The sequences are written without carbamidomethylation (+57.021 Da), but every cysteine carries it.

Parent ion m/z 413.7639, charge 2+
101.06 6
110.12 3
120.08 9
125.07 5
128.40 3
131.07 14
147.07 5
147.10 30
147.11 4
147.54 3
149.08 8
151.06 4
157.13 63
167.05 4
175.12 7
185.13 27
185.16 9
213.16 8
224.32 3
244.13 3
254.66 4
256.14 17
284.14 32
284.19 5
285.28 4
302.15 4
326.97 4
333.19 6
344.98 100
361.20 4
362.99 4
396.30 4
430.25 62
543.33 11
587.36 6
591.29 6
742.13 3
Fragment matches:
- 147.11: y1
- 157.13: a2
- 185.13: b2
- 284.19: b3
- 333.19: y2
- 430.25: y3
- 543.33: y4
Peptide: ALVIPWK
Reliability: very likely, 90%
Lower-ranked matches: none
Calculated mass: 825.5113 Da
Matched intensity: 36%
Bond coverage: 5 of 6
Organism: Chlamydomonas reinhardtii
Measured neutral mass: 825.513 Da
Order not fixed by the main ion series: A1-L2

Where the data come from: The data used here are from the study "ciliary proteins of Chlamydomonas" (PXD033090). The sample comes from Chlamydomonas reinhardtii. The sample: strain: 21gr (CC-1690, mt+); genotype: wild type; material: cilia. Proteins were subjected to digestion with trypsin. The measurements used Q Exactive HF as the mass spectrometer and HCD for fragmentation.